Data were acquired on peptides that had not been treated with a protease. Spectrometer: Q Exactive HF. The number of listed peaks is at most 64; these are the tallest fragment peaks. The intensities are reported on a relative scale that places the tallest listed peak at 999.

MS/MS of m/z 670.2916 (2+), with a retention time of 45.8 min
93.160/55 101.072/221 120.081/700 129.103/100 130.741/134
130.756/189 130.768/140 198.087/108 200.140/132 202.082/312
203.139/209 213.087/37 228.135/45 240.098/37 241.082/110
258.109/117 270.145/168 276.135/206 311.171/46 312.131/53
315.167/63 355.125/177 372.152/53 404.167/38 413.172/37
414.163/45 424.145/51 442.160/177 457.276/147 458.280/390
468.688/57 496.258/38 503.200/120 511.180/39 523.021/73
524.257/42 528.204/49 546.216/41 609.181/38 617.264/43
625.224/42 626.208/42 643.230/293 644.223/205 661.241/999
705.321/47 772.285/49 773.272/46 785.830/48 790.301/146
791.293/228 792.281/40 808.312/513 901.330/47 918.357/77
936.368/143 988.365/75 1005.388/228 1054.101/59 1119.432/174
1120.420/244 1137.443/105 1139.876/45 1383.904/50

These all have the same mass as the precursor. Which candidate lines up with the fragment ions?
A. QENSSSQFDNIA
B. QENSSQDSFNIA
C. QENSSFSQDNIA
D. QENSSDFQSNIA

Chosen: D (QENSSDFQSNIA). Matched b and y ion counts: 5 for A, 5 for B, 5 for C and 8 for D.

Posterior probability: 99%
Marked peaks: a1 at 101.072; imm. F at 120.081; internal NI-CO at 200.140; internal NS at 202.082; y2 at 203.139; internal NI at 228.135; b2-H2O at 240.098; b2-NH3 at 241.082; b2 at 258.109; internal FQ at 276.135; internal SNI at 315.167; b3-NH3 at 355.125; b3 at 372.152; b4-NH3 at 442.160; b5-H2O at 528.204; b5 at 546.216; b6-H2O at 643.230; b6-NH3 at 644.223; b6 at 661.241; b7-H2O at 790.301; b7-NH3 at 791.293; b7 at 808.312; b8-H2O at 918.357; b8 at 936.368; b9-H2O at 1005.388; b10-H2O at 1119.432; b10-NH3 at 1120.420; b10 at 1137.443